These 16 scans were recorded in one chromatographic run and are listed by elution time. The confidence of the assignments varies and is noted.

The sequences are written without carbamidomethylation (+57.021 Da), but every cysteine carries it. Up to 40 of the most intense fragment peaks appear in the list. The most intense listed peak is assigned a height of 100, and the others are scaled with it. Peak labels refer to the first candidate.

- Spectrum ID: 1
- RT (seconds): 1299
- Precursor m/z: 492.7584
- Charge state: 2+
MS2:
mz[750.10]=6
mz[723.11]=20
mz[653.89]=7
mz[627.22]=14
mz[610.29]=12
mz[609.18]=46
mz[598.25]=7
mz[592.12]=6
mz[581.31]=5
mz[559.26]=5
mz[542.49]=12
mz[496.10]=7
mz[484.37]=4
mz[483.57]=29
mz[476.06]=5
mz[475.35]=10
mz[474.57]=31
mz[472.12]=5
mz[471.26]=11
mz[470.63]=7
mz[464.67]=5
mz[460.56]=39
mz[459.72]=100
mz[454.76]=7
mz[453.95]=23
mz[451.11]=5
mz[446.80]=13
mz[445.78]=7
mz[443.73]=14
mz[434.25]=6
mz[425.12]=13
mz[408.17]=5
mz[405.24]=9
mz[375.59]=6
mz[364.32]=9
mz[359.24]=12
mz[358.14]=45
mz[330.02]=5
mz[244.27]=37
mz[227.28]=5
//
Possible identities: unknown

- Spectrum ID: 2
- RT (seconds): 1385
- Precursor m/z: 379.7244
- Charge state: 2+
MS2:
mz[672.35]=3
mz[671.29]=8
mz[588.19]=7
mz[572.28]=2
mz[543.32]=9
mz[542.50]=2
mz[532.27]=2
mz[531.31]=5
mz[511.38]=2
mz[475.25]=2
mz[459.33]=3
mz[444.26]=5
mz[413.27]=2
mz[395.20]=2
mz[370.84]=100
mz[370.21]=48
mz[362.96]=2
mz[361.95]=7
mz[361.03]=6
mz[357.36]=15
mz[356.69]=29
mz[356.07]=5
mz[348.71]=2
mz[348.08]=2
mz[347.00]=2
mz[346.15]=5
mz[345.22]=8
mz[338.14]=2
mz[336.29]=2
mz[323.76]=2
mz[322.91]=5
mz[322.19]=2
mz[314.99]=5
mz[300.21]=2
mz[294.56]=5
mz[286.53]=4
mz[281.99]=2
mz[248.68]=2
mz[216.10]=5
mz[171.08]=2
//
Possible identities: not identified

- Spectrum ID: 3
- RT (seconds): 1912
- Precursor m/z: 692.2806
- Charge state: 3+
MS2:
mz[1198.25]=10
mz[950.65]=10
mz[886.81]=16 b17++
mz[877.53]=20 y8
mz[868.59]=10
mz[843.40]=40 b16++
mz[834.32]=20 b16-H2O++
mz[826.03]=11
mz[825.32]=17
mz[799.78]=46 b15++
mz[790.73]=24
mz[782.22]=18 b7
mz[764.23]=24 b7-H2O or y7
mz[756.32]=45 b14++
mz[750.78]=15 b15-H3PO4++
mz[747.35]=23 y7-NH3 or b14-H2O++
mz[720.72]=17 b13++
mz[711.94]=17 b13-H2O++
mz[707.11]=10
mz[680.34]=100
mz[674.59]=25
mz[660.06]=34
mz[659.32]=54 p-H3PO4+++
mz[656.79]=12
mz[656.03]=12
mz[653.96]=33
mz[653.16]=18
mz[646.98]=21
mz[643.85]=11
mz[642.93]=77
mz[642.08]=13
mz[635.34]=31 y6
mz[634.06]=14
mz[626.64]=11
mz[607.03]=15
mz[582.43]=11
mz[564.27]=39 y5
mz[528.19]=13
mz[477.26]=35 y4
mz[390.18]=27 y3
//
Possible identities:
#1 GGDRNS[+79.9663]DDDSVLEASSSQR [moderate]
#2 GGDRNSDDDS[+79.9663]VLEASSSQR [very low]
The doubt is over which residue is modified.
Organism: Mus musculus

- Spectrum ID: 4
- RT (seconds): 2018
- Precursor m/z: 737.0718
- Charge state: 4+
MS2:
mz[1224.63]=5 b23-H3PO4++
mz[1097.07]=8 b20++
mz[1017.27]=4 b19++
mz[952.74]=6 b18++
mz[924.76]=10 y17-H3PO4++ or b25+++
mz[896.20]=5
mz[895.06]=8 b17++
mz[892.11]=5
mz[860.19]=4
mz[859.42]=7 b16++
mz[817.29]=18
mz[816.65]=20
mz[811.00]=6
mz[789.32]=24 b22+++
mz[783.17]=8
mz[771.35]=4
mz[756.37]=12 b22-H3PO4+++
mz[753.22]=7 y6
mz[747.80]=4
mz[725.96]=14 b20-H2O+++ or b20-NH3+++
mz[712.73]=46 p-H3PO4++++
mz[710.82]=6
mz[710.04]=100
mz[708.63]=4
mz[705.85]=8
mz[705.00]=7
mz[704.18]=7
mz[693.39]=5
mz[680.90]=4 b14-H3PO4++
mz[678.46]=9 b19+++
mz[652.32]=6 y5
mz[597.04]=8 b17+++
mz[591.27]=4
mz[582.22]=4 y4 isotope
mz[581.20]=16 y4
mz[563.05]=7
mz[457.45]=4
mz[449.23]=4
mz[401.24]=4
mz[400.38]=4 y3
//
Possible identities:
#1 VKSGT[+79.9663]PPRPGSVTNMQADECTAT[+79.9663]PQR [low]
#2 VKSGTPPRPGSVT[+79.9663]NMQADECTAT[+79.9663]PQR [very low]
#3 VKSGTPPRPGS[+79.9663]VTNMQADECTAT[+79.9663]PQR [very low]
#4 VKS[+79.9663]GTPPRPGSVTNMQADECTAT[+79.9663]PQR [very low]
The doubt is over which residue is modified.
Organism: Mus musculus

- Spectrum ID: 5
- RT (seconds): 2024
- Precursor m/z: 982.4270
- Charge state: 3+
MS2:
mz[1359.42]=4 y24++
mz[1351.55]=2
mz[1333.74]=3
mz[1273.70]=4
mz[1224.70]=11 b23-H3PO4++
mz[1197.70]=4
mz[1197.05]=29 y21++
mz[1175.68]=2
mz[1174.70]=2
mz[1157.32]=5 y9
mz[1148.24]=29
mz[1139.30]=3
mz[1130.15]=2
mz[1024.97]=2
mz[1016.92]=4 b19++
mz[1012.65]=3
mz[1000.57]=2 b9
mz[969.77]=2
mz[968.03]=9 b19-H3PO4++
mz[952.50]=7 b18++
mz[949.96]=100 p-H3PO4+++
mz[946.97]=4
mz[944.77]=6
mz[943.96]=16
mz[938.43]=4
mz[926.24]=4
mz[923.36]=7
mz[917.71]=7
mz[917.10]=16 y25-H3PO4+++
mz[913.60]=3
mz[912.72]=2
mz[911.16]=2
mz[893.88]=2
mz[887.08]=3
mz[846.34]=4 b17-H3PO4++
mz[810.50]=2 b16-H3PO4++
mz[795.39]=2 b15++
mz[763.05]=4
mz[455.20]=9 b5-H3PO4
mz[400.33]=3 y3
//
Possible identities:
#1 VKSGT[+79.9663]PPRPGSVTNMQADECTAT[+79.9663]PQR [low]
#2 VKS[+79.9663]GTPPRPGSVTNMQADECTAT[+79.9663]PQR [very low]
#3 VKSGT[+79.9663]PPRPGSVTNMQADECT[+79.9663]ATPQR [very low]
#4 VKS[+79.9663]GTPPRPGSVTNMQADECT[+79.9663]ATPQR [very low]
The doubt is over which residue is modified.
Organism: Mus musculus

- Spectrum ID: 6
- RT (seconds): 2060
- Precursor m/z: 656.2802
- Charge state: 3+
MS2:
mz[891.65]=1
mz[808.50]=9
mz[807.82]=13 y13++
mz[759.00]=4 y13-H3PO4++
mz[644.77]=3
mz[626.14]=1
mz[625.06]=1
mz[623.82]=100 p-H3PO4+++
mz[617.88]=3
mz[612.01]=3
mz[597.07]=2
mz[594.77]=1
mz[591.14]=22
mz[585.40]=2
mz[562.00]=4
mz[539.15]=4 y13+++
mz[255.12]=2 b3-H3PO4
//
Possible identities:
#1 GQS[+79.9663]PRISETS[+79.9663]AMCVRK [low]
#2 GQS[+79.9663]PRIS[+79.9663]ETSAMCVRK [very low]
#3 GQS[+79.9663]PRISET[+79.9663]SAMCVRK [very low]
The doubt is over which residue is modified.
Organism: Mus musculus

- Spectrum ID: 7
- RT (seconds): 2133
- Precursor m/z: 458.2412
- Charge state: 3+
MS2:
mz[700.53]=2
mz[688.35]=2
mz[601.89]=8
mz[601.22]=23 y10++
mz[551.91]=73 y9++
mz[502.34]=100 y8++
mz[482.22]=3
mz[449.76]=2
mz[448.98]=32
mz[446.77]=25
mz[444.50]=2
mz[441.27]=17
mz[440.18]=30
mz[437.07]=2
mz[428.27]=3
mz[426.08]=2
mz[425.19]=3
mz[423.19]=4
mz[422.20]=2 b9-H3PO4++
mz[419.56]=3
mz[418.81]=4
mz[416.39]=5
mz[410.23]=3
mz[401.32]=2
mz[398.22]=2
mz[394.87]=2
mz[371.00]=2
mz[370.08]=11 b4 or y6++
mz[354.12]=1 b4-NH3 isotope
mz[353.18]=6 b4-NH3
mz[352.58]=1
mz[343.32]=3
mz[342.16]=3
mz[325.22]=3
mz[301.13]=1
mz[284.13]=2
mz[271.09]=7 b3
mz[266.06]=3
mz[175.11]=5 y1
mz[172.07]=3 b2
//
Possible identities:
#1 GNVVPS[+79.9663]PLPTRR [moderate]
#2 GNVVPSPLPT[+79.9663]RR [very low]
The doubt is over which residue is modified.
Organism: Mus musculus

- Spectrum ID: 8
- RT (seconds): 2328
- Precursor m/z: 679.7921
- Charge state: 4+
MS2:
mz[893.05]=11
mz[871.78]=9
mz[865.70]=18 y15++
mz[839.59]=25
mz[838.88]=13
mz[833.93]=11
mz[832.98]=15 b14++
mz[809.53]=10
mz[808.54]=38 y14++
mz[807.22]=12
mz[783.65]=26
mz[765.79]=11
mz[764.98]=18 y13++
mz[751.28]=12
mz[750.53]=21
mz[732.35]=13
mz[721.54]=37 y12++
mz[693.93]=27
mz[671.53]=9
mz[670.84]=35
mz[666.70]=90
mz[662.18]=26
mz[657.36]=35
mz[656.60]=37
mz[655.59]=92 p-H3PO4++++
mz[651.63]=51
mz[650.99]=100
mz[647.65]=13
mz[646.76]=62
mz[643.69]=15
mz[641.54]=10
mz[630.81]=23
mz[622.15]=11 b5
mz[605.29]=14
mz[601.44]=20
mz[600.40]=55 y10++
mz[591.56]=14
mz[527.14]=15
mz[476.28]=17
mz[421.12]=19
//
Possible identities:
#1 NSS[+79.9663]PRS[+79.9663]PTNSSEIFTPAHEENVR [low]
#2 NS[+79.9663]SPRS[+79.9663]PTNSSEIFTPAHEENVR [very low]
#3 NS[+79.9663]S[+79.9663]PRSPTNSSEIFTPAHEENVR [very low]
The doubt is over which residue is modified.
Organism: Mus musculus

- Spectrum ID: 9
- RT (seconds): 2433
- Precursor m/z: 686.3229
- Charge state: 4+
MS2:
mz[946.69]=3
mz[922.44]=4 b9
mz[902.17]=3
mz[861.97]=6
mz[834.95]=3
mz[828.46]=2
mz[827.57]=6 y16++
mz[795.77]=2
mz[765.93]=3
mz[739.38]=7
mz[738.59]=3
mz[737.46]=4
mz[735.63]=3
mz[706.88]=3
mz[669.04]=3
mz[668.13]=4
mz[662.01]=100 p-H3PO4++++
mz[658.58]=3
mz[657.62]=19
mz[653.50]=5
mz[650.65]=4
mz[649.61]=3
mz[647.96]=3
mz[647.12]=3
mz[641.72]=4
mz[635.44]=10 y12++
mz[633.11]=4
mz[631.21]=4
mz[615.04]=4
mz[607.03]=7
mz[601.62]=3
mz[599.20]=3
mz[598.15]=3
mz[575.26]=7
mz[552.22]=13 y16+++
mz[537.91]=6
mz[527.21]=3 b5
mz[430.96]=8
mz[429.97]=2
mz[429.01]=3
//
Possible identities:
#1 AADRLPNLAS[+79.9663]PSAEGPPRPS[+79.9663]PGTAPR [moderate]
#2 AADRLPNLAS[+79.9663]PSAEGPPRPSPGT[+79.9663]APR [very low]
The doubt is over which residue is modified.
Organism: Mus musculus

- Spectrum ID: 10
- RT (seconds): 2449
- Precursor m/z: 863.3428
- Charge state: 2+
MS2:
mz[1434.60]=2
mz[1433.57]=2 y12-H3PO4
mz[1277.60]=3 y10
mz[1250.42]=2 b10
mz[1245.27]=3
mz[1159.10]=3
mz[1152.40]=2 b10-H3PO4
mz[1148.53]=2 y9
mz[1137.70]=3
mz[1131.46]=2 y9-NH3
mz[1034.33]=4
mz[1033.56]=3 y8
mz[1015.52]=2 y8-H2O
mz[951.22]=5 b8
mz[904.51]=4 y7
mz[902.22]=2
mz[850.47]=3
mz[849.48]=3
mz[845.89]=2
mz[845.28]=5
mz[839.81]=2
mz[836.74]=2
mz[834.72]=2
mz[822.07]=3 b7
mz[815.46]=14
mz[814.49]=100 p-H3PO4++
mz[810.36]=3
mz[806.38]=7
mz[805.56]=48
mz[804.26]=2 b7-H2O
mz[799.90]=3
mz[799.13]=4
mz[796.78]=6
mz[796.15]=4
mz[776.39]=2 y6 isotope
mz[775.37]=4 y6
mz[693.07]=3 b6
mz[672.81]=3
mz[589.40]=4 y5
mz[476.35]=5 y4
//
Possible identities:
#1 HGS[+79.9663]SEDEEWLTAER [low]
#2 HGSS[+79.9663]EDEEWLTAER [low]
The doubt is over which residue is modified.
Organism: Mus musculus

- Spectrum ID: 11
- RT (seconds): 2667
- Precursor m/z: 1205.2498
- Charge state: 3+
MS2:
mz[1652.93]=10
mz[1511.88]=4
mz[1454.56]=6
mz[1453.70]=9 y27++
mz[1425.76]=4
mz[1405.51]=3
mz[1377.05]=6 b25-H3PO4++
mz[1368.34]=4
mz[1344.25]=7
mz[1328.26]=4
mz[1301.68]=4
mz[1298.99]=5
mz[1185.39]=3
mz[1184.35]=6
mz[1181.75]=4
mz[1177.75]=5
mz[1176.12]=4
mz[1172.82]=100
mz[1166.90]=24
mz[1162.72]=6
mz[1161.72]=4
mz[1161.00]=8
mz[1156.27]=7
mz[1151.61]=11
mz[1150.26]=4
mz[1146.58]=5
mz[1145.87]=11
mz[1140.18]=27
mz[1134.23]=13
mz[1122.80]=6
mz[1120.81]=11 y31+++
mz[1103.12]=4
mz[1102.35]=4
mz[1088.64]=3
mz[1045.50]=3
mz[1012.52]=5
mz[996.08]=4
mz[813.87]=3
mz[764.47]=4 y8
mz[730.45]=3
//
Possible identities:
#1 SS[+79.9663]PQLDPLRKS[+79.9663]PTM[+15.9949]EQAVQTASAHLPAPAPVGR [very low]
#2 SS[+79.9663]PQLDPLRKSPTM[+15.9949]EQAVQTAS[+79.9663]AHLPAPAPVGR [very low]
#3 S[+79.9663]SPQLDPLRKS[+79.9663]PTM[+15.9949]EQAVQTASAHLPAPAPVGR [very low]
The doubt is over which residue is modified.

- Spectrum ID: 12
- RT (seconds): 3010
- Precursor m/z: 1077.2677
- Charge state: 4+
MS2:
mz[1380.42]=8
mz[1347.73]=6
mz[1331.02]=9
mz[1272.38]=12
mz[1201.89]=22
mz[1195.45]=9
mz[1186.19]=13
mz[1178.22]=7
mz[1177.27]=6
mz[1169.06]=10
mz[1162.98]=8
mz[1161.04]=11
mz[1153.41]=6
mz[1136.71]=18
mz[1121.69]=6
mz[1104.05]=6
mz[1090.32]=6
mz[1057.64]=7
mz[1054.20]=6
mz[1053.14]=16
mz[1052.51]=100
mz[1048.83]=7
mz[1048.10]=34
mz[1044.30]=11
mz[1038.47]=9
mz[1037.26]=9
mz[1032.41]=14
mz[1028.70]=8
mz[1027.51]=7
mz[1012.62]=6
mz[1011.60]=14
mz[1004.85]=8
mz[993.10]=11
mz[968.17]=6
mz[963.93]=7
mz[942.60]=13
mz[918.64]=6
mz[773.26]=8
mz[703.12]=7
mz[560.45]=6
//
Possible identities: no reliable match

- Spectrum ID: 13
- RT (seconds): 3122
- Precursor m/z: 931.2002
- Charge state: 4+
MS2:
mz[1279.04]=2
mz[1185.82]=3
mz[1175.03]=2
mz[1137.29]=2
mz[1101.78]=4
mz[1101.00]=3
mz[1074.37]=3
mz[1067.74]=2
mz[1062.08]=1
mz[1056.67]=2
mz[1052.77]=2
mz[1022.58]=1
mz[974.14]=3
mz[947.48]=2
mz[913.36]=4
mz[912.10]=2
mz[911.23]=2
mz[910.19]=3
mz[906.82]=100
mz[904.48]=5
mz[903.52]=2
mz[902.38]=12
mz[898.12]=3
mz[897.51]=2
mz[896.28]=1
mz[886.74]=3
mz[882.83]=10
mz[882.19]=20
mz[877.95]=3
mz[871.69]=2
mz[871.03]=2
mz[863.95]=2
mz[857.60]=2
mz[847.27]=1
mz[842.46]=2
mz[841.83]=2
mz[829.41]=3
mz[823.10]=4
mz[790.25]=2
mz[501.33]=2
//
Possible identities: not identified

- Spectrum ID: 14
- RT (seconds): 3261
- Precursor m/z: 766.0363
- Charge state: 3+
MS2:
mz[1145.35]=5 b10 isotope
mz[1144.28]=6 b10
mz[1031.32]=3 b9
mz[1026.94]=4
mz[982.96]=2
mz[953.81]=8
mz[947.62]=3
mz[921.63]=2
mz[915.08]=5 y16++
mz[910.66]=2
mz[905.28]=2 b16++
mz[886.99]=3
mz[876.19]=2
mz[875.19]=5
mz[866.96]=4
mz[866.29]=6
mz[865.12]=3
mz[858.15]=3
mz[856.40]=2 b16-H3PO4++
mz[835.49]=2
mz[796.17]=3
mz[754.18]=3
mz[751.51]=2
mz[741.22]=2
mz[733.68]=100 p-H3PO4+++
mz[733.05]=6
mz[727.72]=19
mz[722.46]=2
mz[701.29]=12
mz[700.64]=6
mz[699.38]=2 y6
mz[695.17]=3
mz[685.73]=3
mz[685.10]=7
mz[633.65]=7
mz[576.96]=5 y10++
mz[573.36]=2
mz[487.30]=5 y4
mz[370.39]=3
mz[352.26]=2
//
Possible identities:
#1 RGSS[+79.9663]PGS[+79.9663]LEIPKDLPDILNK [low]
#2 RGS[+79.9663]S[+79.9663]PGSLEIPKDLPDILNK [very low]
#3 RGS[+79.9663]SPGS[+79.9663]LEIPKDLPDILNK [very low]
The doubt is over which residue is modified.
Organism: Mus musculus

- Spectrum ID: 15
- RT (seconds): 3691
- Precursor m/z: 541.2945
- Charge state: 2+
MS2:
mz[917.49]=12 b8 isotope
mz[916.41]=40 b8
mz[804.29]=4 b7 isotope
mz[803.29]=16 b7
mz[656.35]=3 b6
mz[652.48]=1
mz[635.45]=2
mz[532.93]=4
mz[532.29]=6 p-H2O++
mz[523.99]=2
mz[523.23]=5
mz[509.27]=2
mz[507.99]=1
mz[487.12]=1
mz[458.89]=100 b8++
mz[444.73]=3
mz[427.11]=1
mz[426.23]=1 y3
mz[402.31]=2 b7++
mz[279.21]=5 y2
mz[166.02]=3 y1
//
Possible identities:
#1 NPPLPHFIF [moderate]

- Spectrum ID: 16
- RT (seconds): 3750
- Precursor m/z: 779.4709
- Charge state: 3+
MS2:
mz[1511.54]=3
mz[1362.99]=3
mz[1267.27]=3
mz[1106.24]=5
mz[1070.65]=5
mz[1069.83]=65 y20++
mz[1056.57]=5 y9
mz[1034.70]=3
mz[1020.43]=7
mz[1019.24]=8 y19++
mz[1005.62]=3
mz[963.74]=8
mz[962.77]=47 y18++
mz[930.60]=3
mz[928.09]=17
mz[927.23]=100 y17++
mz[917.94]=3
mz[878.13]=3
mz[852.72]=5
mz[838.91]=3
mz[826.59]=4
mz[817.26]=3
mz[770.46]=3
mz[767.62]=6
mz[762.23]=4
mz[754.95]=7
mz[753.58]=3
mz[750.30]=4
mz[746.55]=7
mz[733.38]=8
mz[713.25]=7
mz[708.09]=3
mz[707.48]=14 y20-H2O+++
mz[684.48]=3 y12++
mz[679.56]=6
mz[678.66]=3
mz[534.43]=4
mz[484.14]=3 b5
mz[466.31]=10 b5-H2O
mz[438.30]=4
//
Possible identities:
#1 VVTIAPGLFATPLLTTLPEKVR [high]
Theoretical neutral mass: 2335.3879 Da | Mass error: +1.3 ppm | Organism: Mus musculus

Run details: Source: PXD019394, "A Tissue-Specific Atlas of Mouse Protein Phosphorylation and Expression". Source species: Mus musculus. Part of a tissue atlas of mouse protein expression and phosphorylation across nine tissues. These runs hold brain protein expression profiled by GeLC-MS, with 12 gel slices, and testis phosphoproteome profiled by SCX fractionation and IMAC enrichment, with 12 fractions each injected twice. Conditions of this sample: run type: fraction series; material: testis; extract: phosphopeptides, SCX-IMAC enrichment; fraction: 9. The protein sample was treated with trypsin for digestion. The spectra come from LTQ Orbitrap, and fragmentation was by CID. Fragments were measured at unit resolution, so match them within 0.5 m/z.